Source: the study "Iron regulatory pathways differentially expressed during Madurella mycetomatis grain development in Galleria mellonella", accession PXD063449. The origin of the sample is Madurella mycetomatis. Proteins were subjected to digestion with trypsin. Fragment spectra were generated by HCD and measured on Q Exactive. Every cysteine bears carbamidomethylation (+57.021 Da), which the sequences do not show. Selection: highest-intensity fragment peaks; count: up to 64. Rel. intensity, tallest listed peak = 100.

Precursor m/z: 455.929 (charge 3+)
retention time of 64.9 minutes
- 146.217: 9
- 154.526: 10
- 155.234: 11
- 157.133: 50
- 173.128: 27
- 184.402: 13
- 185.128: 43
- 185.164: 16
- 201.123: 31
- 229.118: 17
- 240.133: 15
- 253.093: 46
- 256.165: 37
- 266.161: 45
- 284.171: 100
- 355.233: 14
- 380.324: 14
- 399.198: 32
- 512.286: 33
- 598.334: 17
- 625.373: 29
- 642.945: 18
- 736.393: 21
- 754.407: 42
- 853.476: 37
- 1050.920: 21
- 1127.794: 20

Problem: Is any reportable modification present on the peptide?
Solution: The answer is no.

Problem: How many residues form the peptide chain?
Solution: 13 residues in total.

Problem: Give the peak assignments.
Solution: y2 +HK at 284.17 | y3 +D at 399.20 | y4 +I at 512.29 | y6 +EI at 754.41 | y7 +V at 853.48 | y2-18 at 266.16 | y6-18 at 736.39 | b3-18 at 240.13 | internal LA-28 at 157.13 | internal SL-28 at 173.13 | internal LA at 185.13 | internal SL at 201.12 | internal VE at 229.12 | internal DH at 253.09 | internal LAA at 256.17 | internal AAIV at 355.23

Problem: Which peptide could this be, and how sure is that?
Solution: GSLAAIVEIIDHK (confidence 99%)

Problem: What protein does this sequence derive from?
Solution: Large ribosomal subunit protein eL14 domain-containing protein (MMYC01_209028, A0A175VSM5), residues 25 to 37.

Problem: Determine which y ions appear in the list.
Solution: y2, y3, y4, y6 and y7.

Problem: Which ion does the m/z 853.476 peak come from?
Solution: The m/z 853.476 peak is y7, meaning the last 7 residues (VEIIDHK), charge 1+.

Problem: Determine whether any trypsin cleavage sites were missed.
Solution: None.